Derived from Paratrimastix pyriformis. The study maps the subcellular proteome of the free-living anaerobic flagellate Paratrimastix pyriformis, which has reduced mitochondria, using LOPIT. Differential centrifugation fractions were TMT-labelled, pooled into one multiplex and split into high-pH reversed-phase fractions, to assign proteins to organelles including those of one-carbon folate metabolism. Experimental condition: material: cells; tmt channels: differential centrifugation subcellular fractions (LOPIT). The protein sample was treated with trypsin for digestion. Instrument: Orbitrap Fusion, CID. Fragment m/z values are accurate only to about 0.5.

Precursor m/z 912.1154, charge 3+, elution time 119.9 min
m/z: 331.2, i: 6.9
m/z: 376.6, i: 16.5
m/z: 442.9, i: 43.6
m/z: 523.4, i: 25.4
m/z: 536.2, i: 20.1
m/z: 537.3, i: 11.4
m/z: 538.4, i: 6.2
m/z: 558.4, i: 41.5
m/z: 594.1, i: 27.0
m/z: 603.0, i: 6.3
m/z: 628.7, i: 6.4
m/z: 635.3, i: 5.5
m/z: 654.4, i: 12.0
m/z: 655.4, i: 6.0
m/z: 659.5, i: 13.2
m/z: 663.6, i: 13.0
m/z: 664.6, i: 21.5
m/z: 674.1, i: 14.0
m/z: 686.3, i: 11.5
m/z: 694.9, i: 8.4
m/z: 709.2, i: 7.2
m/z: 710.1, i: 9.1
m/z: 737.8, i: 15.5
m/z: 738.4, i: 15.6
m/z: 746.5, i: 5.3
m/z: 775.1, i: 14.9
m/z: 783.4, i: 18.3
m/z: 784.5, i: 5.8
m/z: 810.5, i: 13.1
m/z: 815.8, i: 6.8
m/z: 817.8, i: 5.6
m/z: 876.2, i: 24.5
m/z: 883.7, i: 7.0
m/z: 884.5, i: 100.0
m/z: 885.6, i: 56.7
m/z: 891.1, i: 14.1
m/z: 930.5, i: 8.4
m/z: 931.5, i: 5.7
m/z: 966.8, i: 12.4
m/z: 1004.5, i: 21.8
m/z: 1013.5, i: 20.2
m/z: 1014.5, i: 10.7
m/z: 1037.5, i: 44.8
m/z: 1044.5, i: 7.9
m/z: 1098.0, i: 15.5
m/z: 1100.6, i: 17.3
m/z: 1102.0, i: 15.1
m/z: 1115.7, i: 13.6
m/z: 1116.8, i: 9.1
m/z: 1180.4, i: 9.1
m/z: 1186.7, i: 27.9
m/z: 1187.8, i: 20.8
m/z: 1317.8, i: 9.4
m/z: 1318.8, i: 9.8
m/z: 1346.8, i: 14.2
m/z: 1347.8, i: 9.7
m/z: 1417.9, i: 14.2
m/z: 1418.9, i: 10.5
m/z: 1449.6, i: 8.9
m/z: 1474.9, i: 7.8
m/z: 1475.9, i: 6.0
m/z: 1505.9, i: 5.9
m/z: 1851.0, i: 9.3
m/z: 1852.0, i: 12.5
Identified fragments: {"y_2": 523.4, "y_5": 884.5, "y_5++": 442.9, "y_6": 1013.5, "y_7": 1100.6, "y_9": 1317.8, "y_9++": 659.5, "y_10++": 694.9, "y_11++": 775.1, "y_12++": 810.5, "b_1": 331.2, "b_4": 654.4, "b_5": 783.4, "b_7": 1044.5, "b_8": 1115.7, "b_8++": 558.4, "b_9": 1186.7, "b_9++": 594.1, "b_10": 1346.8, "b_10++": 674.1, "b_11": 1417.9, "b_12": 1474.9, "b_12++": 737.8, "b_13++": 817.8, "b_15": 1851.0, "b_19++": 1180.4, "b_4 M+1": 655.4, "b_5 M+1": 784.5, "y_5 M+1": 885.6, "y_6 M+1": 1014.5, "b_8 M+1": 1116.8, "b_9 M+1": 1187.8, "b_10 M+1": 1347.8, "b_11 M+1": 1418.9, "b_12 M+1": 1475.9, "b_15 M+1": 1852.0}
Possible identities:
  [TMT6plex]-TPLLEFNAAC[Carbamidomethyl]AGC[Carbamidomethyl]SEPTYM[Oxidation]K[TMT6plex]: 0.99
Chemical formula: C113[13C]8H190N26[15N]2O37S3
Share of listed intensity explained: 65%
Cleavages seen: 14 of 19
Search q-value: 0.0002
Protein's organism: Paratrimastix pyriformis
Order not shown by the fragments: P2-L4, F6-N7, P16-Y18